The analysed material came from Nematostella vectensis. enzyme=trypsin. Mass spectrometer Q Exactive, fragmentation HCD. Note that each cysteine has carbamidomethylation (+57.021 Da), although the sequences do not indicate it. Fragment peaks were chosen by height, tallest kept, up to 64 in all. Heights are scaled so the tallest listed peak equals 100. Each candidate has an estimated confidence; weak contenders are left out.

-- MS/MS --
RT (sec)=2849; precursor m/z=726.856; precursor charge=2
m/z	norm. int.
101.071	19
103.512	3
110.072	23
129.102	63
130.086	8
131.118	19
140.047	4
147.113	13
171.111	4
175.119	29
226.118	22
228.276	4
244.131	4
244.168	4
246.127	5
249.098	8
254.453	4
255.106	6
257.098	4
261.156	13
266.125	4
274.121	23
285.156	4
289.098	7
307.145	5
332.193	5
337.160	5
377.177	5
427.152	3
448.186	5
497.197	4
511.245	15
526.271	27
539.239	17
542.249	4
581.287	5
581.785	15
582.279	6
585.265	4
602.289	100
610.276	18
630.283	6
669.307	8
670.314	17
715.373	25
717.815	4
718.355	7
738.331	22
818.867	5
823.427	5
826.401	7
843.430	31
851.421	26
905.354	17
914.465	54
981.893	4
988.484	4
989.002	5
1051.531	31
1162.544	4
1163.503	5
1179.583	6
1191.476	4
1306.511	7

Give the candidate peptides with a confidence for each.
- LCQHAQIPQSDR, probability 99%

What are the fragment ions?
y5 = 602.289 | y8 = 914.465 | y7 = 843.430 | y9 = 1051.531 | y1 = 175.119 | y9 2+ = 526.271 | b7 = 851.421 | y6 = 715.373 | b2 = 274.121 | Imm-H = 110.072 | b6 = 738.331 | PQ internal = 226.118 | Imm-Q = 101.071 | b5 = 610.276 | y11 2+ = 670.314 | b4 = 539.239 | y10-NH3 2+ = 581.785 | a4 = 511.245 | y7-NH3 = 826.401 | CQ internal = 289.098 | y10 = 1179.583 | b10 2+ = 582.279 | QHA internal = 337.160 | a7 = 823.427 | y3 = 377.177 | a2 = 246.127 | y10-H2O 2+ = 581.287 | y5-NH3 = 585.265 | y10-NH3 = 1162.544 | QH internal = 266.125

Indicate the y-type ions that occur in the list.
y1, y3, y5, y6, y7, y8, y9, y10 and y11.